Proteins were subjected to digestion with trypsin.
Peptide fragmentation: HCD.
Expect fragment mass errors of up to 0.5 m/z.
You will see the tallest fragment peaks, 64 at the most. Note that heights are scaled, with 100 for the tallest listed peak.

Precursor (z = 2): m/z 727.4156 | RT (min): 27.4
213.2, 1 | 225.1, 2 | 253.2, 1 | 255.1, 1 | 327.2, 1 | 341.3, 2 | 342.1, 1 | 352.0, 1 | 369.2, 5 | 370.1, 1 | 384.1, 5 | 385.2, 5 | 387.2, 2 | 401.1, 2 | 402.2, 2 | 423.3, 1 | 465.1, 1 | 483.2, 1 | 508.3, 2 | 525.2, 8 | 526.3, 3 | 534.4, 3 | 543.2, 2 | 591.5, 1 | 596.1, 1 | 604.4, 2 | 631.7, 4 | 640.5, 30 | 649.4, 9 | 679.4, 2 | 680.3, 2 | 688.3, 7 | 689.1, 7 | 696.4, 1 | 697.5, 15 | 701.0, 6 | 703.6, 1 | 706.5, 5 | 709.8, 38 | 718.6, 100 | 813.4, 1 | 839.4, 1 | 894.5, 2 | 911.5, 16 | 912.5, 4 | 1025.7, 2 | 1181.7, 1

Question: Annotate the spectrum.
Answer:
369.2,y3-18
387.2,y3
525.2,y4-18
534.4,b10(2+)
543.2,y4
640.5,b12(2+) or y12-18(2+)
649.4,y12(2+)
718.6,precursor-18(2+)
911.5,b9
912.5,b9 isotope

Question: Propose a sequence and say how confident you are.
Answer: RIAVVGLSDRPDR
Probability: 99%
Close rivals: none found

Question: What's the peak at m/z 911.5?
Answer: At m/z 911.5: b9, corresponding to the first 9 residues (RIAVVGLSD), charge 1+.

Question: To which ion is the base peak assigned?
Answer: The m/z 718.6 peak is precursor-18(2+), meaning the whole peptide after loss of water.